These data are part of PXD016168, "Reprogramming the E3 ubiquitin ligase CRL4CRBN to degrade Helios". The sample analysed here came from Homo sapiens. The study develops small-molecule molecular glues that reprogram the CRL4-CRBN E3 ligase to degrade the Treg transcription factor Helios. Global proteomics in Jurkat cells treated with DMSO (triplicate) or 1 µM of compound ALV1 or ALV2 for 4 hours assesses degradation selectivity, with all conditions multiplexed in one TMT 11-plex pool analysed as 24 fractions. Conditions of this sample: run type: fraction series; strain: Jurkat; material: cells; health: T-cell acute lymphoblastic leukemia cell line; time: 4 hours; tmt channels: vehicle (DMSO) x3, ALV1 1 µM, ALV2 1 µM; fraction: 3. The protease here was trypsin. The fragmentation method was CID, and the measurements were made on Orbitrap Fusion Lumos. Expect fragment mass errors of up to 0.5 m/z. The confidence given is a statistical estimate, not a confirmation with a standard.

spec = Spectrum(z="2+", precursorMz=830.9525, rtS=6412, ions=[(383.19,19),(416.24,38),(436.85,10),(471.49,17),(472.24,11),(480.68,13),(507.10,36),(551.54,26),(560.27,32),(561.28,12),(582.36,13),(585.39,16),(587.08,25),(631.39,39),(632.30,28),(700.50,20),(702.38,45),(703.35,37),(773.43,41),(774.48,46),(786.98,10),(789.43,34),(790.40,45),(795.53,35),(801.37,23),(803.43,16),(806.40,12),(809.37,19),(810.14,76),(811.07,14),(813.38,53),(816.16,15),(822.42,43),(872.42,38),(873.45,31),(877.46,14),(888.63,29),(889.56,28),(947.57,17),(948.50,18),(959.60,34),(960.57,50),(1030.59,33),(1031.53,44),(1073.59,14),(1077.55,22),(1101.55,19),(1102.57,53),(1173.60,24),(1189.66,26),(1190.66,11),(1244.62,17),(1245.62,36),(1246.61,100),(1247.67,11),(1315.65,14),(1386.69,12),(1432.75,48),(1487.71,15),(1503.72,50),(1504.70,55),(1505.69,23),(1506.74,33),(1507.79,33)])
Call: [TMT6plex]-WGSAAAVSAAAAAATR, very high
PTMs: a TMT 6/10/11-plex tag on the N-terminus
Chemical formula: C69[13C]4H118N21[15N]O22
Theoretical neutral mass: 1659.8896 Da
Backbone bonds with an ion: 6 of 15
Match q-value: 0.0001
From protein: Carnosine N-methyltransferase (CARNMT1, Q8N4J0)
Protein positions: 37-52
Organism: Homo sapiens
Peak identities:
416.24  b(1)
472.24  y(5)-NH3
551.54  y(13) 2+
560.27  y(6) or b(3)
631.39  y(7) or b(4)
702.38  y(8) or b(5)
773.43  b(6)
789.43  y(9)
872.42  b(7)
888.63  y(10)
959.60  y(11)
1030.59  y(12)
1073.59  a(10)
1101.55  y(13) or b(10)
1245.62  y(15)